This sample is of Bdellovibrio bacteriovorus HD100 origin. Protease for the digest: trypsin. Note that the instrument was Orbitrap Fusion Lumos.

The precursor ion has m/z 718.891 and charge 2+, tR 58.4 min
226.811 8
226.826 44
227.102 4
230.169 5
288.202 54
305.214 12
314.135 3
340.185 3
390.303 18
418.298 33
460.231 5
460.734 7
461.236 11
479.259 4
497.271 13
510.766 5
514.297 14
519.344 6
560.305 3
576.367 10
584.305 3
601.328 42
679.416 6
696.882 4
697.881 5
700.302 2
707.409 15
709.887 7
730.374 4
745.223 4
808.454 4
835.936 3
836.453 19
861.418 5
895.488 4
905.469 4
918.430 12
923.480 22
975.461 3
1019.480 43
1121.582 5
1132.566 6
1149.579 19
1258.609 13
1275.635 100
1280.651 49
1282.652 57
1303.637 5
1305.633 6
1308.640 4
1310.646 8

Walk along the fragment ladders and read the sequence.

The neutral mass calculated from the precursor m/z 718.891 and charge 2+ is 1435.767 Da.

For the y series, read from the C-terminus and start from water plus a proton (19.018):
y2 288.202: +269.184 = a gap that could be L/I + R
y4 514.297: +226.095 = a gap that could be E + P
y5 601.328: +87.031 = S
y6 730.374: +129.046 = E
y7 861.418: +131.044 = M
y8 918.430: +57.012 = G
y9 1019.480: +101.050 = T
Between the last y ion and the whole peptide (MH+): 417.29 = L/I with the terminal +304.21

b series | from N-terminus | start H+ (1.007):
b1 418.298: +417.291 = L/I with the terminal +304.21
b2 519.344: +101.046 = T
b3 576.367: +57.023 = G
b4 707.409: +131.042 = M
b5 836.453: +129.044 = E
b6 923.480: +87.027 = S
b8 1149.579: +226.099 = a gap that could be E + P
What remains between the final b ion and the whole peptide (MH+, less water)? 269.19 = a gap that could be L/I + R

Putting the steps together: [TMTpro]-LTGMES[226.099][269.184]. This is not a full sequence. L stands for leucine or isoleucine, which have the same mass.

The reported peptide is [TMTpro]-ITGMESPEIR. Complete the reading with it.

226.099 = PE (calculated 226.095)
269.184 = IR (calculated 269.185)
The whole peptide comes to 1435.767 Da, against 1435.767 measured.

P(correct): 0.99
Peak labels: y2 at 288.202 | y4 at 514.297 | y5 at 601.328 | y6 at 730.374 | y7 at 861.418 | y8 at 918.430 | y9 at 1019.480 | b1 at 418.298 | b2 at 519.344 | b3 at 576.367 | b4 at 707.409 | b5 at 836.453 | b6 at 923.480 | b8 at 1149.579 | y4-NH3 at 497.271 | y5-NH3 at 584.305 | b6-H2O at 905.469 | a1 at 390.303 | a4 at 679.416 | a5 at 808.454 | a6 at 895.488 | a8 at 1121.582 | precursor-H2O++ at 709.887 | int PE at 227.102 | int ESP at 314.135 | int PEI at 340.185 | tag ion at 305.214